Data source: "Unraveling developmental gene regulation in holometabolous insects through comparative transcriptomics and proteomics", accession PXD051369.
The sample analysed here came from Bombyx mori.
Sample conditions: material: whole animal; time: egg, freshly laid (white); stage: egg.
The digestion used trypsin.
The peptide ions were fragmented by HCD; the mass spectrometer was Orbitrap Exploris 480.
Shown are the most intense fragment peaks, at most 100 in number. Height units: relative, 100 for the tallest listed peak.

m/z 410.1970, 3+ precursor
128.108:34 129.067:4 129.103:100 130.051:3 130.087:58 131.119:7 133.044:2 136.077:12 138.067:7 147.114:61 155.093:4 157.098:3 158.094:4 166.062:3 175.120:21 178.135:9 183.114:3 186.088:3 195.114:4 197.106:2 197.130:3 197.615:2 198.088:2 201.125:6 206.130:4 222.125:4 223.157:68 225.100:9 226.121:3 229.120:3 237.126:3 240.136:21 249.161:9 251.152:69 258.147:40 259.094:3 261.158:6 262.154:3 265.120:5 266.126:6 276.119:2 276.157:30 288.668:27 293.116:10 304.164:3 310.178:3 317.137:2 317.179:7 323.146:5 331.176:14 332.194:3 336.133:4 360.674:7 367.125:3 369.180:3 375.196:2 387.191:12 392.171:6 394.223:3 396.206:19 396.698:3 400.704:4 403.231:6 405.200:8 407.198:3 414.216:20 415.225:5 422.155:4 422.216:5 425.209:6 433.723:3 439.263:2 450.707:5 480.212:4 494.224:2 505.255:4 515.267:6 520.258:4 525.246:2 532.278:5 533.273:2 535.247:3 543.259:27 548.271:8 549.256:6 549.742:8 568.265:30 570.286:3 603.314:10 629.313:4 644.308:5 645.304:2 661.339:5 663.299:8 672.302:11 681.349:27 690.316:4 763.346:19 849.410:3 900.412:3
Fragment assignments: {"133.04": "immonium C(cam)", "158.09": "y1-NH3", "175.12": "y1", "304.16": "y2", "403.23": "y3", "450.71": "y7 2+", "494.22": "y8 2+", "532.28": "y4", "549.74": "y9-NH3 2+", "603.31": "y5", "763.35": "y6", "900.41": "y7"}
Proposed sequence: LQSHC[+57.0215]AEVER, 90%
PTMs: carbamidomethylation on C5
Error: +2.1 ppm
Explained intensity: 8%
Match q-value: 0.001